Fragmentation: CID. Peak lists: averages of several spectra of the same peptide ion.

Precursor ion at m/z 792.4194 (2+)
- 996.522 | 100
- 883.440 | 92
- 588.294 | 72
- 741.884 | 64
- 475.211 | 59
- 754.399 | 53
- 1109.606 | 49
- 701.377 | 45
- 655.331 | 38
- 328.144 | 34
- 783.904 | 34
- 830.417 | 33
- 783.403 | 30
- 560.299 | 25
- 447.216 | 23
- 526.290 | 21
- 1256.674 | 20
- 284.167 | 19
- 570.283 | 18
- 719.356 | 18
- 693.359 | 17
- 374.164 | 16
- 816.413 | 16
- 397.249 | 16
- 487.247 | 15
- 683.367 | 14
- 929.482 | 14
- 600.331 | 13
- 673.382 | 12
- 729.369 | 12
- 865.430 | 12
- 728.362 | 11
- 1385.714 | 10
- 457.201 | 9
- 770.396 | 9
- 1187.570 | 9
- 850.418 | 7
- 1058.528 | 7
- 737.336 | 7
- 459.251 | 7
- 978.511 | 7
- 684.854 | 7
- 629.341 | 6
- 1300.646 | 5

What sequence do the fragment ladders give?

Taking the precursor at m/z 792.4194 with its charge of 2+, we get a neutral mass of 1582.824 Da.

Series: y; read from: C-terminus; start: water plus a proton (19.018):
y2 284.167: +265.149 = a mass that would fit H + K
y3 397.249: +113.082 = L/I
y4 526.290: +129.041 = E
y5 655.331: +129.041 = E
y6 754.399: +99.068 = V
y7 883.440: +129.041 = E
y8 996.522: +113.082 = L/I
y9 1109.606: +113.084 = L/I
y10 1256.674: +147.068 = F
y11 1385.714: +129.040 = E
The whole peptide (MH+) lies 198.12 above the last y ion, matching a mass that would fit P + T, or V + V

b series | from N-terminus | start H+ (1.007):
b 328.144: +327.137 = a gap that this step does not resolve
b 475.211: +147.067 = F
b 588.294: +113.083 = L/I
b 701.377: +113.083 = L/I
b 830.417: +129.040 = E
b 929.482: +99.065 = V
b 1058.528: +129.046 = E
b 1187.570: +129.042 = E
b 1300.646: +113.076 = L/I
Between the last b ion and the whole peptide (MH+ - H2O): 265.17 = a gap that this step does not resolve

Reading, N- to C-terminus: {198.12}EFLLEVEEL{265.149} (unresolved stretches are given as masses). Leu and Ile weigh the same, so both are written L.

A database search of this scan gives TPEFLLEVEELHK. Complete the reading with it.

TP accounts for the 198.12 gap (calc. 198.100).
HK accounts for the 265.149 gap (calc. 265.154).
The whole peptide comes to 1582.824 Da, against 1582.824 measured.

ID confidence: confident
Annotation:
284.167,y(2)+
328.144,b(3)+
374.164,int(PEF)
397.249,y(3)+
447.216,a(4)+
457.201,b(4)-H2O+
475.211,b(4)+
487.247,int(PEFL)
526.290,y(4)+
560.299,a(5)+
570.283,b(5)-H2O+
588.294,b(5)+
600.331,int(PEFLL)
655.331,y(5)+
673.382,a(6)+
683.367,b(6)-H2O+
684.854,y(11)-NH3++
693.359,y(11)++
701.377,b(6)+
719.356,b(12)++
729.369,int(PEFLLE)
741.884,y(12)++
754.399,y(6)+
783.403,precursor-H2O++
783.904,precursor-H2O++ iso1
830.417,b(7)+
865.430,y(7)-H2O+
883.440,y(7)+
929.482,b(8)+
978.511,y(8)-H2O+
996.522,y(8)+
1058.528,b(9)+
1109.606,y(9)+
1187.570,b(10)+
1256.674,y(10)+
1300.646,b(11)+
1385.714,y(11)+